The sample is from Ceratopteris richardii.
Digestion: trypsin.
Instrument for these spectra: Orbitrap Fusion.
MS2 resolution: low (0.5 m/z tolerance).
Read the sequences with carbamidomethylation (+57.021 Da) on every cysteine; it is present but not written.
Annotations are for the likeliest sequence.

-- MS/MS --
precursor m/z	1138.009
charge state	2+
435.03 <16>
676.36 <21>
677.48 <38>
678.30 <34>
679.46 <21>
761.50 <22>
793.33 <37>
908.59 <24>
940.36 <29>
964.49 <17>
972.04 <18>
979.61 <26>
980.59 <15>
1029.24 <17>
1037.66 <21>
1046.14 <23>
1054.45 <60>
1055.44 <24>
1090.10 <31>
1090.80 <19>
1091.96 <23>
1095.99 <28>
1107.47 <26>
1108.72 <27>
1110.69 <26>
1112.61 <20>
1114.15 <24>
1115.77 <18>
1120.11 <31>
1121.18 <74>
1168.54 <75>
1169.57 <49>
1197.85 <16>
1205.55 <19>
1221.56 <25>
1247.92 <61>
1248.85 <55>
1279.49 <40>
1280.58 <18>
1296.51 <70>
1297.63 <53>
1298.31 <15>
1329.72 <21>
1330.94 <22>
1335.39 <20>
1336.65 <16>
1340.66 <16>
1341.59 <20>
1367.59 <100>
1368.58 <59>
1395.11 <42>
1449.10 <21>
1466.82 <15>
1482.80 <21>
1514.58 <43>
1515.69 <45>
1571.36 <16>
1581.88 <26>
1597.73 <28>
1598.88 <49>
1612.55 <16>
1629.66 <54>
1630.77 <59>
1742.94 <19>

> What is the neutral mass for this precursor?
2274.003 Da = 2 × (m/z − 1.00728).

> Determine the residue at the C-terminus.
Arginine (R)

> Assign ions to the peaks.
678.30 → y5
793.33 → y6
940.36 → y7
1054.45 → y8
1168.54 → y9
1296.51 → y10
1367.59 → y11
1514.58 → y12
1629.66 → y13
964.49 → y16++
1046.14 → y17++
761.50 → b7
908.59 → b8
979.61 → b9
1107.47 → b10
1221.56 → b11
1482.80 → b13
1597.73 → b14
1612.55 → y13-NH3
980.59 → b9 isotope
1055.44 → y8 isotope
1169.57 → y9 isotope
1297.63 → y10 isotope
1368.58 → y11 isotope
1515.69 → y12 isotope
1630.77 → y13 isotope

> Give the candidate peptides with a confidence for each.
ALYNALDFAQNNFDNEMER (99%)

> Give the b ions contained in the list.
b7, b8, b9, b10, b11, b13 and b14.

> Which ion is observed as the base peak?
For m/z 1367.59, the assignment is y11: the last 11 residues (AQNNFDNEMER), charge 1+.

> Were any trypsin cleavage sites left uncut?
No missed sites.